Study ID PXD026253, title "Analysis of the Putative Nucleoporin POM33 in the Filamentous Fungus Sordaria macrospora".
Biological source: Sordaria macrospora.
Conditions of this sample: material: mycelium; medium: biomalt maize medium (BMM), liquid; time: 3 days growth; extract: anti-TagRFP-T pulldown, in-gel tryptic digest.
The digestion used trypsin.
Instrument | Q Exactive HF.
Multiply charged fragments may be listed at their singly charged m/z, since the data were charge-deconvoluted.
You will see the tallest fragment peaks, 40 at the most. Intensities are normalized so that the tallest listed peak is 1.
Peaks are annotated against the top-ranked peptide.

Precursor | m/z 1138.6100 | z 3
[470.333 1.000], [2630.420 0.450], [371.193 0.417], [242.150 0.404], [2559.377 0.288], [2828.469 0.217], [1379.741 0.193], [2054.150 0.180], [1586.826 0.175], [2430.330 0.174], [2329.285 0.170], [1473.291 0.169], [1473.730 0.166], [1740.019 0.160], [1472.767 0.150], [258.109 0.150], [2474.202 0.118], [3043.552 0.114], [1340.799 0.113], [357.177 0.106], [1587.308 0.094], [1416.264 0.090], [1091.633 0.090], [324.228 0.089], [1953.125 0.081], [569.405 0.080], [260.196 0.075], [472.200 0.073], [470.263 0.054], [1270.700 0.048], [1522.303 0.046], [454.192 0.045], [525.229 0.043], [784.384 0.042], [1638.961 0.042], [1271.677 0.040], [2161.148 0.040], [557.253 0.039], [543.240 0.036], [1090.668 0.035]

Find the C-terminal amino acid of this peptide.
Lysine (K)

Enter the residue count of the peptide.
Residue count: 31.

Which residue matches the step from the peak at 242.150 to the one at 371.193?
The interval measures 129.043 and matches glutamate (E), residue mass 129.043.

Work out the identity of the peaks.
260.196 (y2); 470.333 (y4); 569.405 (y5); 1090.668 (y9); 1340.799 (y11); 1638.961 (y14); 1740.019 (y15); 1953.125 (y17); 2054.150 (y18); 1091.633 (y19²⁺); 2329.285 (y20); 2430.330 (y21); 2559.377 (y22); 2630.420 (y23); 1379.741 (y25²⁺); 3043.552 (y28); 1522.303 (y28²⁺); 1586.826 (y29²⁺); 242.150 (b2); 371.193 (b3); 470.263 (b4); 784.384 (b8); 1472.767 (b27²⁺); 1271.677 (y22-NH3²⁺); 258.109 (int(QE)); 324.228 (int(PLI)); 357.177 (int(QEV)); 472.200 (int(QEVD)); 1473.291 (b27²⁺ iso1); 1587.308 (y29²⁺ iso1)

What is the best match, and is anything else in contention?
IQEVDAGAAETFQTNVTGQLHLFNLFVPLIK
Assignment confidence: very high

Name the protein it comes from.
Short chain dehydrogenase (SMACR_01191, A0A8S8ZXZ9), residues 108 to 138.

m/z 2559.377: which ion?
The ion y22 accounts for m/z 2559.377: the last 22 residues (ETFQTNVTGQLHLFNLFVPLIK), charge 1+.

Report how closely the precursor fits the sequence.
theoretical_mz=1138.6083; error=+1.5 ppm.